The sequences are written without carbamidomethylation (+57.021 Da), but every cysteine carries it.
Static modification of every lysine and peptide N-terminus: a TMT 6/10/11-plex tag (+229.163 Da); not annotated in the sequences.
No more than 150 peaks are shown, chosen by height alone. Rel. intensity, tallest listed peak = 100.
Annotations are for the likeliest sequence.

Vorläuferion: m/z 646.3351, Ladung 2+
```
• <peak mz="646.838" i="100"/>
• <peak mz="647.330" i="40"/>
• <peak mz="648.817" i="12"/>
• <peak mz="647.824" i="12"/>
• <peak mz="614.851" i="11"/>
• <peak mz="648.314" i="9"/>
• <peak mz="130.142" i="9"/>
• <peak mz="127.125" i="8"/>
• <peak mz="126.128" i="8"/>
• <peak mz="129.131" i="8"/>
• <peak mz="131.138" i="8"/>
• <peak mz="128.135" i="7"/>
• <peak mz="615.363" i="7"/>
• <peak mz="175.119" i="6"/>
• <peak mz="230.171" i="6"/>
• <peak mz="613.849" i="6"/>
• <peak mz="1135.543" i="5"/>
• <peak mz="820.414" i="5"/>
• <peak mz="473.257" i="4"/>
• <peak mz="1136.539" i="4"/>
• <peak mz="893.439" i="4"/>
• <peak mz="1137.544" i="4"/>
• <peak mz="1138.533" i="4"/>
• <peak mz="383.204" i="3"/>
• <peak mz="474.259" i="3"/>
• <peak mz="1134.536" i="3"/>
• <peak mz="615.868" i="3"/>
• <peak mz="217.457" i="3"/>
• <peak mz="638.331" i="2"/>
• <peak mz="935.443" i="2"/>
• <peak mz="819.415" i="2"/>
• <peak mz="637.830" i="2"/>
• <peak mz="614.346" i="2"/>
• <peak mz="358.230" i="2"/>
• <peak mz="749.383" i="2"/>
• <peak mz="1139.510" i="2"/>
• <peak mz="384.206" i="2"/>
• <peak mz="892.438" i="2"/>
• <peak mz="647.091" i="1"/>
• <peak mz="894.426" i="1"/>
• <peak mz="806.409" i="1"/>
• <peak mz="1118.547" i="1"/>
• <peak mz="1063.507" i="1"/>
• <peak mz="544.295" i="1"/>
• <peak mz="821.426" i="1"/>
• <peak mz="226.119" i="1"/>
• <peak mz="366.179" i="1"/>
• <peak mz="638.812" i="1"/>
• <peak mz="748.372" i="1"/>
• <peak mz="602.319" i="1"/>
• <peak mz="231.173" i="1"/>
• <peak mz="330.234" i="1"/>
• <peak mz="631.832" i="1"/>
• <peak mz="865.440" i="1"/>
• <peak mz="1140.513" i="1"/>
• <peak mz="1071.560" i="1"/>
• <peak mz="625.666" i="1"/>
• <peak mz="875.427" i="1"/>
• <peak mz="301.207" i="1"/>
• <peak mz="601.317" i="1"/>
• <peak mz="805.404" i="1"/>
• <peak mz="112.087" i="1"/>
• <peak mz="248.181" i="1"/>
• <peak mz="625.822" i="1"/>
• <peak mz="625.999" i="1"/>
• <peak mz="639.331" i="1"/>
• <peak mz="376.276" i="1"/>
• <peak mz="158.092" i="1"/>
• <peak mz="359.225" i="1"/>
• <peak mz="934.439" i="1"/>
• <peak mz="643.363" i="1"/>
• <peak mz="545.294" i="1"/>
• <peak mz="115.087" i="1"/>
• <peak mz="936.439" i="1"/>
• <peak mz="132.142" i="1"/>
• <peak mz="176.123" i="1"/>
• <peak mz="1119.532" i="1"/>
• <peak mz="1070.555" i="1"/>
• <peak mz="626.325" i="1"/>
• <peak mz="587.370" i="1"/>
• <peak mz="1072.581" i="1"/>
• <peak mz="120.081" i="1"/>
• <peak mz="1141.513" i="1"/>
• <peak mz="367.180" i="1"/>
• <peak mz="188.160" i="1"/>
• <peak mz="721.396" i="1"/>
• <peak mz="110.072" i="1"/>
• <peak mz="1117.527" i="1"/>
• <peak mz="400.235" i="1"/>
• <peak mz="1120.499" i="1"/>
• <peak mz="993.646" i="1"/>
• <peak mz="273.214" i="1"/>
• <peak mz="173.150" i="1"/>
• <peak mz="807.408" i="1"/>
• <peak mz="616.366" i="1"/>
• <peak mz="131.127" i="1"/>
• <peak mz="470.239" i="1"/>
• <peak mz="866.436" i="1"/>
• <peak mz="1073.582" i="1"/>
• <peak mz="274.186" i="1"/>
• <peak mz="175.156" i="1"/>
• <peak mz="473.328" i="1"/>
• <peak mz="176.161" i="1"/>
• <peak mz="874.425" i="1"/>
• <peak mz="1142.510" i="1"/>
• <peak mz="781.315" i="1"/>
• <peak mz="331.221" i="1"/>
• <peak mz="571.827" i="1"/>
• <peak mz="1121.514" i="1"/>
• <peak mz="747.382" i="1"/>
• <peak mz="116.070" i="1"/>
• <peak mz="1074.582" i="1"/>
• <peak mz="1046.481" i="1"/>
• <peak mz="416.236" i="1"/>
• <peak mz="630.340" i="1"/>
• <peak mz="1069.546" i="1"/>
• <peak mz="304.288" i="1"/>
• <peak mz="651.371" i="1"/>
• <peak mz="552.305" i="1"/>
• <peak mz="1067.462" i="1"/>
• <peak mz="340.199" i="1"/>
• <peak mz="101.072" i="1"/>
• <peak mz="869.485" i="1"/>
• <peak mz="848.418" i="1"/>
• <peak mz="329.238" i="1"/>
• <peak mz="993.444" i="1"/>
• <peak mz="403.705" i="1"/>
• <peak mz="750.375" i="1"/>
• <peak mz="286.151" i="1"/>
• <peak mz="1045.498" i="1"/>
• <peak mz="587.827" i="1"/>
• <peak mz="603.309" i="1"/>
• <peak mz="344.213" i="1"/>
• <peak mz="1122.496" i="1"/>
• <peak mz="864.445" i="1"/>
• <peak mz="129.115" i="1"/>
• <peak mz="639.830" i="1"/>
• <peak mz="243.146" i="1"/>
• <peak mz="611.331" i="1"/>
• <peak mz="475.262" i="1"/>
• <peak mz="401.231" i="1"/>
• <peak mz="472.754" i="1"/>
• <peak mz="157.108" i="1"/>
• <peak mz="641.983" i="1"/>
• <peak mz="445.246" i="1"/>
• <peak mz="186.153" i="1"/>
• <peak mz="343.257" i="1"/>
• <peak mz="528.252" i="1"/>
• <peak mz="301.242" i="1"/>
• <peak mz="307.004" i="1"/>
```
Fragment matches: 101.072 (Q immonium) | 112.087 (R-NH3 immonium) | 120.081 (F immonium) | 126.128 (reporter ion) | 127.125 (reporter ion) | 128.135 (reporter ion) | 129.115 (R immonium) | 129.131 (reporter ion) | 130.142 (reporter ion) | 131.138 (reporter ion) | 132.142 (reporter ion iso1) | 157.108 (y1-H2O+) | 158.092 (y1-NH3+) | 175.119 (y1+) | 176.123 (y1+ iso1) | 230.171 (intact tag) | 231.173 (intact tag iso1) | 286.151 (y2-NH3+) | 330.234 (a1+) | 358.230 (b1+) | 366.179 (y7-NH3++) | 383.204 (y3-NH3+) | 384.206 (y3-NH3+ iso1) | 400.235 (y3+) | 470.239 (y4-NH3+) | 473.257 (b2+) | 474.259 (b2+ iso1) | 475.262 (b2+ iso2) | 544.295 (b3+) | 545.294 (b3+ iso1) | 601.317 (b4+) | 805.404 (b6+) | 819.415 (y8+) | 864.445 (a7+) | 874.425 (b7-H2O+) | 892.438 (b7+) | 934.439 (y9+)
Peptide: QDAGFGSPQR
Certainty: 0.99
Modifications: only the fixed ones | Elemental formula: C52[13C]4H87N16[15N]O18 | Calculated mass: 1290.6520 Da | Matched intensity: 24% | Bonds covered: 7 of 9 | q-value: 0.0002 | From protein: Coiled-coil domain-containing protein 86 (Ccdc86, Q5XIB5) | Location: 75-84 | Species: Rattus norvegicus | Precursor neutral mass: 1290.656 Da

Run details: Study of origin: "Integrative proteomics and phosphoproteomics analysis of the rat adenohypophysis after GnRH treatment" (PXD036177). The sample was prepared from Rattus norvegicus. Experimental condition: material: adenohypophysis; multiplexed conditions: negative control and GnRH (gonadorelin) treated. The proteins underwent trypsin digestion. MS/MS on Q Exactive HF, fragmentation by HCD.